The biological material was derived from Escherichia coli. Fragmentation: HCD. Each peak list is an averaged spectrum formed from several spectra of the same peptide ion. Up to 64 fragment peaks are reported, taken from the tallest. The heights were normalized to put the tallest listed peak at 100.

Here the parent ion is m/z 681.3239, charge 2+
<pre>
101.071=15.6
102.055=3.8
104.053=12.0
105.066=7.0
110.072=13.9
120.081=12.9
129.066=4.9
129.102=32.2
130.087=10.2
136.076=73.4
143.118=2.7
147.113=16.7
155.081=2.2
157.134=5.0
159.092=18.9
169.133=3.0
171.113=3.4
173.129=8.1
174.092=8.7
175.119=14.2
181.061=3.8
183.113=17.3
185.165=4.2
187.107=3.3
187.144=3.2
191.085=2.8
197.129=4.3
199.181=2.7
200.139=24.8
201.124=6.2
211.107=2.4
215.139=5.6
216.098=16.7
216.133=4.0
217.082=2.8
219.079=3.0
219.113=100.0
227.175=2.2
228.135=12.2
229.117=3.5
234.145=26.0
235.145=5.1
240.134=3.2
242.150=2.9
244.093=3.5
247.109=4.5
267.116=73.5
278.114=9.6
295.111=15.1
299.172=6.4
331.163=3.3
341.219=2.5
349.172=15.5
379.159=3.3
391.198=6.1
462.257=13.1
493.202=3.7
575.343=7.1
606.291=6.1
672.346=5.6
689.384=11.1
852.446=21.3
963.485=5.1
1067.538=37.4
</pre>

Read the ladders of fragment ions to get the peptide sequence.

The precursor at m/z 681.3239 with charge 2+ has a neutral mass of 1360.633 Da.

y series, read from the C-terminus, beginning at water plus a proton (19.018):
y1 147.113: +128.095 = K
y2 234.145: +87.032 = S
y3 349.172: +115.027 = D
y4 462.257: +113.085 = L/I
y5 575.343: +113.086 = L/I
y6 689.384: +114.041 = N
y7 852.446: +163.062 = Y
y9 1067.538: +215.092 = a gap that fits N + T, or Q + S (order open)
Subtract the last y ion from the whole peptide (MH+): 294.10 = a gap that fits F + M(+15.99), or M + Y (order open)

So far the sequence reads [294.10][215.092]YNLLDSK, with masses in place of the unread parts. L = Leu or Ile.

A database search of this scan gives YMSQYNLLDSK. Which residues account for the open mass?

Gap 294.10 -> YM (294.104)
Gap 215.092 -> SQ (215.091)
Total: 1360.633 Da calculated, 1360.633 Da from the precursor.

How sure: 0.99
Labelled peaks: 101.071: immonium Q; 104.053: immonium M; 129.102: y1-H2O; 130.087: y1-NH3; 136.076: immonium Y; 147.113: y1; 191.085: int. MS-CO; 199.181: int. LL-CO; 200.139: int. NL-CO; 201.124: int. LD-CO; 216.098: int. SQ; 216.133: y2-H2O; 219.079: int. MS; 227.175: int. LL; 228.135: int. NL; 229.117: int. LD; 234.145: y2; 235.145: y2 iso1; 267.116: a2; 278.114: int. YN; 295.111: b2; 331.163: y3-H2O; 341.219: int. NLL; 349.172: y3; 379.159: int. SQY; 391.198: int. YNL; 462.257: y4; 493.202: int. SQYN; 575.343: y5; 689.384: y6; 852.446: y7; 963.485: y8-NH3; 1067.538: y9